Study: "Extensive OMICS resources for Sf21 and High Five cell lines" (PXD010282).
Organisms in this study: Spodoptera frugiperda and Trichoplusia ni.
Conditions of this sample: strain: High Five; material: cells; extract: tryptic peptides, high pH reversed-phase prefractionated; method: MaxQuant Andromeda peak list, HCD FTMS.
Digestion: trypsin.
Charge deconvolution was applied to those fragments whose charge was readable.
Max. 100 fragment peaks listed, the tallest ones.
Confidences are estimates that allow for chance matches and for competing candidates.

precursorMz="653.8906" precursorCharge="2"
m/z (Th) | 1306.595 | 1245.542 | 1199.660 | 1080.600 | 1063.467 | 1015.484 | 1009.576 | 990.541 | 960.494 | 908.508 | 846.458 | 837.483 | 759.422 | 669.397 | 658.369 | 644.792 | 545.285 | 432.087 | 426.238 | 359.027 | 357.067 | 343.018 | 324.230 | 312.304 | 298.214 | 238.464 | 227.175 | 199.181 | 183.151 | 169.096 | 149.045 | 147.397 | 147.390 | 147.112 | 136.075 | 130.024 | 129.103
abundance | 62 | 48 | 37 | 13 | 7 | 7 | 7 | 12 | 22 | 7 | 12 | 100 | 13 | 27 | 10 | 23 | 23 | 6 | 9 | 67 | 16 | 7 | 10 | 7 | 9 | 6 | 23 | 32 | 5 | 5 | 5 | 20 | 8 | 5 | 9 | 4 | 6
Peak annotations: [(147.112, "y1"), (669.397, "y6"), (837.483, "y8"), (908.508, "y9"), (1009.576, "y10"), (1080.600, "y11"), (227.175, "b2"), (298.214, "b3"), (129.103, "y1-H2O"), (199.181, "a2")]
What it could be:
* LLATAPAPSLQPK: firm, 99%
Molecular formula: C60H103N15O17
Calculated mass: 1305.7656 Da
Error: +0.8 ppm
Bonds covered: 6 of 12
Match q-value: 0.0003
Protein: DmX-like protein 2 isoform X1 (LOC113503468, A0A7E5WLM7)
Position in protein: 2476-2488
Precursor neutral mass: 1305.767 Da